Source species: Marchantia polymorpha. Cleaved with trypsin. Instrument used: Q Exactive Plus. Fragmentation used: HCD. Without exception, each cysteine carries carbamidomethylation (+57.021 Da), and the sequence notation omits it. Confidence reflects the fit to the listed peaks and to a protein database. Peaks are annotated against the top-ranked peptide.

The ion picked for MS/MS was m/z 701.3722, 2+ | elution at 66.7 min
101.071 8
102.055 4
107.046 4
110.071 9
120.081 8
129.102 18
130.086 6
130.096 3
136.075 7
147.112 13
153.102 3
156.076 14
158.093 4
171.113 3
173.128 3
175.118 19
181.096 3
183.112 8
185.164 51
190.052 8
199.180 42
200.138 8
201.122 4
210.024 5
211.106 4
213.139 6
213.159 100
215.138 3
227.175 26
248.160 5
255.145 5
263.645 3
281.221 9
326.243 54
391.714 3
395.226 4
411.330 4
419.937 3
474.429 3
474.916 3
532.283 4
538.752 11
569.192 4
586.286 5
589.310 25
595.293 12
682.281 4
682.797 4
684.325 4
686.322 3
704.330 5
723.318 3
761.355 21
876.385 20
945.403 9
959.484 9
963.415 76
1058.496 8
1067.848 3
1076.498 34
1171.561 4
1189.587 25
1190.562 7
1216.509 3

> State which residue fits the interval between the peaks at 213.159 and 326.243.
The residue matching the gap of 113.084 is leucine or isoleucine (L/I), residue mass 113.084.

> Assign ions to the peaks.
147.112 (y1); 248.160 (y2); 395.226 (y3); 532.283 (y4); 589.310 (y5); 704.330 (y6); 761.355 (y7); 876.385 (y8); 963.415 (y9); 1076.498 (y10); 538.752 (y10²⁺); 1189.587 (y11); 595.293 (y11²⁺); 213.159 (b2); 326.243 (b3); 129.102 (y1-H2O); 130.086 (y1-NH3); 686.322 (y6-H2O); 945.403 (y9-H2O); 1058.496 (y10-H2O); 1171.561 (y11-H2O); 586.286 (y11-H2O²⁺); 185.164 (a2); 173.128 (int. LS-CO); 183.112 (int. LS-H2O); 199.180 (int. LL-CO); 201.122 (int. LS); 227.175 (int. LL); 110.071 (immonium H); 120.081 (immonium F)

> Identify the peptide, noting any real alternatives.
VLLLSDGN(deam)GHFTK (near certain)

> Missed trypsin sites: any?
No missed cleavages.

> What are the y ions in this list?
y1, y2, y3, y4, y5, y6, y7, y8, y9, y10 and y11.